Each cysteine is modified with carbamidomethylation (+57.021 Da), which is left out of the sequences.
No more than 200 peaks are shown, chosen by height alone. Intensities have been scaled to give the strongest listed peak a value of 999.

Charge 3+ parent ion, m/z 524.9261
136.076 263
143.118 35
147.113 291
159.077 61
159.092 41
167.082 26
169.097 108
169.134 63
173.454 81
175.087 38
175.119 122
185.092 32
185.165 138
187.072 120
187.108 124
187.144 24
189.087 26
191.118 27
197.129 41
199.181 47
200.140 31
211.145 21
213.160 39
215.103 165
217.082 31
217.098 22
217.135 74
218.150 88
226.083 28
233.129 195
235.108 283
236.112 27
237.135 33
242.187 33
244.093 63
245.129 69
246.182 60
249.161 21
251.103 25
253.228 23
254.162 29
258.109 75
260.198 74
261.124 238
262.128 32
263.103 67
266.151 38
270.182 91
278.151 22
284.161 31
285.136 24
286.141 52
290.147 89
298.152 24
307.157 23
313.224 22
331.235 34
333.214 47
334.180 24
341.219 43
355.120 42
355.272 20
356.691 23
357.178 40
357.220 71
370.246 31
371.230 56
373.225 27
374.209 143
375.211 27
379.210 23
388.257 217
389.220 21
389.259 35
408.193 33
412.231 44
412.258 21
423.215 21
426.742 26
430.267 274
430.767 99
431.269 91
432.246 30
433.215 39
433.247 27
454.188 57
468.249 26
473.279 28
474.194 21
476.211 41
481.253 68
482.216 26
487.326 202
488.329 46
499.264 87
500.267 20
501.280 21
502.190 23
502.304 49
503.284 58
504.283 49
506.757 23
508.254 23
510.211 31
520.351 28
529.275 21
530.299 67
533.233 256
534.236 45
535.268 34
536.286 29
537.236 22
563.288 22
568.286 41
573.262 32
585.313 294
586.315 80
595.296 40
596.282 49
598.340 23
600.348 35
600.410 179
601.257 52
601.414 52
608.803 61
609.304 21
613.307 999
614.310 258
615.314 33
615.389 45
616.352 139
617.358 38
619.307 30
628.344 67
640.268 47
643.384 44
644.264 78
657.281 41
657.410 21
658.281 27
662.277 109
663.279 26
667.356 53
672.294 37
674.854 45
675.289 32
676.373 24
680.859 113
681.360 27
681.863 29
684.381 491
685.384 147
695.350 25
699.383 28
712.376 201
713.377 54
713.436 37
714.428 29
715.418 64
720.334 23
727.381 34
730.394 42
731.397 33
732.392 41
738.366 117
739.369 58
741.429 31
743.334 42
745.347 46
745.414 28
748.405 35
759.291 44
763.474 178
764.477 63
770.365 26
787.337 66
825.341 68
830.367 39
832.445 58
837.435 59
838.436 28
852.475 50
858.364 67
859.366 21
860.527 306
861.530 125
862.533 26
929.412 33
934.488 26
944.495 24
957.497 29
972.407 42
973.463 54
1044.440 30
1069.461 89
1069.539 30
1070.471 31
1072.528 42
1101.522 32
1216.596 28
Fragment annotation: 147.113 is y1 +K, 246.182 is y2 +V, 333.214 is y3 +S, 430.267 is y4 +P, 616.352 is y5 +W, 715.418 is y6 +V, 852.475 is y7 +H, 426.742 is y7++, 506.757 is y8++ +C, 535.268 is y9++ +G, 1216.596 is y10 +F, 608.803 is y10++, 215.103 is b2 +VD, 286.141 is b3 +A, 357.178 is b4 +A, 858.364 is b8, 412.258 is y4-H2O, 598.340 is y5-H2O, 187.108 is a2, 830.367 is a8, 159.092 is W immonium, 431.269 is y4 M+1, 609.304 is y10++ M+1, 617.358 is y5 M+1, 859.366 is b8 M+1
Candidate peptides:
#1 VDAAFGCHVWPSVK, probability 90%
Modified residues: only the fixed ones
Chemical formula: C72H105N19O19S
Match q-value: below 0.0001
Protein match: Amidohydrolase (HMPREF0397_0234, D5RAJ9)
Stretches of unproven order: V1-D2
Further peaks fit a co-eluting peptide: RPGTSNVPYIVGLAK [z=3] - 218.150 is y2, 254.162 is b2, 331.235 is y3, 388.257 is y4, 412.231 is b4, 487.326 is y5, 499.264 is b5, 600.410 is y6, 613.307 is b6, 712.376 is b7, 763.474 is y7, 860.527 is y8

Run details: In terms of species, the sample is from Fusobacterium nucleatum subsp. nucleatum ATCC 23726. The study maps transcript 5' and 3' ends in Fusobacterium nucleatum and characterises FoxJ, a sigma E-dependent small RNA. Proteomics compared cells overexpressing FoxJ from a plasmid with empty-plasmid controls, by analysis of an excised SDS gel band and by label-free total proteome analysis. Digestion of the proteins employed trypsin. Setup: Orbitrap Fusion, HCD.